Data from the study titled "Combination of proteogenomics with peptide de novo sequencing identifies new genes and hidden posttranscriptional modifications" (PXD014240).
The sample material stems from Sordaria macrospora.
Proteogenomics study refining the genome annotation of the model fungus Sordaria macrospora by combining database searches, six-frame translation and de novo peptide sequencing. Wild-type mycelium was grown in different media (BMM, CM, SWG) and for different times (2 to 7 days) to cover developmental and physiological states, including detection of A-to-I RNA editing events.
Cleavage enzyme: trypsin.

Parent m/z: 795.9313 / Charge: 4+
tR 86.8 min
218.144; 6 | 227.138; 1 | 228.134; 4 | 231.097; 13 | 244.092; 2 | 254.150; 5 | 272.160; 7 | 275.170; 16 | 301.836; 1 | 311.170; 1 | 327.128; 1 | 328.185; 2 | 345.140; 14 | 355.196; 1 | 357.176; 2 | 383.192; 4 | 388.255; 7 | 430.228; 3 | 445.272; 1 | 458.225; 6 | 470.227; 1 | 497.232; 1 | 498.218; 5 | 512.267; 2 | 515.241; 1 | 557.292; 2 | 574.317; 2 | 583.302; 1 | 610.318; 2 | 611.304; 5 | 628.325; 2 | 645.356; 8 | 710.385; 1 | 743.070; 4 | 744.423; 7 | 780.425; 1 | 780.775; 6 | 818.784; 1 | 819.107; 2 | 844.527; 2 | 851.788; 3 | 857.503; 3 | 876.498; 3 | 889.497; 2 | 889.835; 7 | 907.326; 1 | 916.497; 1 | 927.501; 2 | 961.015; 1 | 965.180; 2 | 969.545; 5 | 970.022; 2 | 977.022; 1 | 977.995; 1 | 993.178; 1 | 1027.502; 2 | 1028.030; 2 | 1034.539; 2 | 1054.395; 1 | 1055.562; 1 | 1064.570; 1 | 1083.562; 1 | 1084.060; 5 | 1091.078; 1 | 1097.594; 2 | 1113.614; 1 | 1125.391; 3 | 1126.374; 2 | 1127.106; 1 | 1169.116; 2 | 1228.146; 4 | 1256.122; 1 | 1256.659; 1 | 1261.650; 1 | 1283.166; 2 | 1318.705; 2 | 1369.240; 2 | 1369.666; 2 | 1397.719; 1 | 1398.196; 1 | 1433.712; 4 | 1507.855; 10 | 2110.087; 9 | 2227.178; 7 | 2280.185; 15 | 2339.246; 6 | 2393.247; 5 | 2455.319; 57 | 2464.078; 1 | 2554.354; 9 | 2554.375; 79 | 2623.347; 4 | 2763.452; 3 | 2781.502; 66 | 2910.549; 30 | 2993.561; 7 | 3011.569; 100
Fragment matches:
254.150 → b3-H2O
272.160 → b3
275.170 → y3
383.192 → b4-H2O
388.255 → y4
497.232 → b5-H2O
498.218 → b5-NH3
515.241 → b5
610.318 → b6-H2O
611.304 → b6-NH3
628.325 → b6
710.385 → b7-NH3
780.425 → y21³⁺
818.784 → y22³⁺
844.527 → y8
851.788 → y23³⁺
889.497 → y24³⁺
927.501 → y25³⁺
1055.562 → y19-NH3²⁺
1113.614 → y20²⁺
1169.116 → b21²⁺
1507.855 → y14
2110.087 → y19-NH3
2339.246 → y21
2763.452 → y25-NH3
2993.561 → y27-NH3
Proposed peptides: {"AVTENLVDLVW[Trp->Kynurenin]GESRPPRPSEPVFLLGAK": 0.35}